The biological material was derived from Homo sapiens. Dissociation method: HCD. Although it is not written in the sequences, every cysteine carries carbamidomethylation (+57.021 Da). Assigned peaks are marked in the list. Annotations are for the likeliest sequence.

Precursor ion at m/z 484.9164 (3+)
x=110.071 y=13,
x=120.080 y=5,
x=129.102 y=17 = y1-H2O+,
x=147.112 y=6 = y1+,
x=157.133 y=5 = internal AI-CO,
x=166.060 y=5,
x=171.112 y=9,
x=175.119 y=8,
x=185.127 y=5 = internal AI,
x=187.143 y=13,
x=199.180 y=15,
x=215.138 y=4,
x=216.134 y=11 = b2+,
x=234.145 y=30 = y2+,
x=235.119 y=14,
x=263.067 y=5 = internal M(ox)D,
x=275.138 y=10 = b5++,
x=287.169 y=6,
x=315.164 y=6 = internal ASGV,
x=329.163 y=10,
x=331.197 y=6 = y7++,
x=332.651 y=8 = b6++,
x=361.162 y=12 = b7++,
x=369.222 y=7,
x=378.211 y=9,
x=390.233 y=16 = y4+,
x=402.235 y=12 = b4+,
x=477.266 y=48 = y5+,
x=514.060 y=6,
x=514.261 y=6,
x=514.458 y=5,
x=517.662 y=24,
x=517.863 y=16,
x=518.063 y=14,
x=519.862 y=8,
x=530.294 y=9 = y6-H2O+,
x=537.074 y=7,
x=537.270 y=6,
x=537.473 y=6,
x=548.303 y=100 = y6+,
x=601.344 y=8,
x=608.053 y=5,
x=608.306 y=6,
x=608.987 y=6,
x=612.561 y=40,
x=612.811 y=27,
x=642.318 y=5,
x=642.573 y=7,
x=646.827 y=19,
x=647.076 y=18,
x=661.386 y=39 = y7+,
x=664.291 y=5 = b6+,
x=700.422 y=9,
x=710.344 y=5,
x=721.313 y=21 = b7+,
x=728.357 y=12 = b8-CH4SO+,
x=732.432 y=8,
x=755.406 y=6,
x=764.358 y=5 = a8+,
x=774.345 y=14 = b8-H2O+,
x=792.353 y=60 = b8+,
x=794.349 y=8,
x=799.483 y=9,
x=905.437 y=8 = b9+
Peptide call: KSSVM(ox)DGAIASGVSK - 0.99
Modified residues: oxidation on M5; Chemical formula: C59H105N17O23S; Calculated monoisotopic mass: 1451.7290 Da; Precursor error: -1.1 ppm; Share of listed intensity explained: 54%; Cleavages seen: 11 of 14